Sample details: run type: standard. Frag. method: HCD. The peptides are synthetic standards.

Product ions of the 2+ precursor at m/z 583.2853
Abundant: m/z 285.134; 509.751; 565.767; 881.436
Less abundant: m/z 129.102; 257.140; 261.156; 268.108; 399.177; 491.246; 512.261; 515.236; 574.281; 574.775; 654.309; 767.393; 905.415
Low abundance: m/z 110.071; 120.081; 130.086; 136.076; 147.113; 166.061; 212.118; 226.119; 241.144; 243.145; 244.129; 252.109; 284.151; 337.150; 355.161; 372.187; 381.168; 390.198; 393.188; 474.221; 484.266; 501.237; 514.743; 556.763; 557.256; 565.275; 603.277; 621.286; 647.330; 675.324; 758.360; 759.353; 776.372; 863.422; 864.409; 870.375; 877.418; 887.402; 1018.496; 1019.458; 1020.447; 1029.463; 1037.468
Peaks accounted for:
147.113	y1+
261.156	y2+
390.198	y3+
491.246	y4+
654.309	y5+
767.393	y6+
881.436	y7+
1018.496	y8+
509.751	y8++
285.134	b2+
399.177	b3+
512.261	b4+
675.324	b5+
776.372	b6+
905.415	b7+
1019.458	b8+
129.102	y1-H2O+
130.086	y1-NH3+
243.145	y2-H2O+
244.129	y2-NH3+
372.187	y3-H2O+
474.221	y4-NH3+
863.422	y7-H2O+
864.409	y7-NH3+
381.168	b3-H2O+
758.360	b6-H2O+
759.353	b6-NH3+
887.402	b7-H2O+
257.140	a2+
484.266	a4+
647.330	a5+
877.418	a7+
574.281	precursor-H2O++
574.775	precursor-NH3++
252.109	int HN
110.071	Imm-H
120.081	Imm-F
136.076	Imm-Y
Assignment: FHNLYTENK (99%)
Molecular formula: C53H76N14O16 | Monoisotopic mass: 1164.5564 Da | Precursor mass error: -0.3 ppm | Explained intensity: 83% | Precursor neutral mass: 1164.556 Da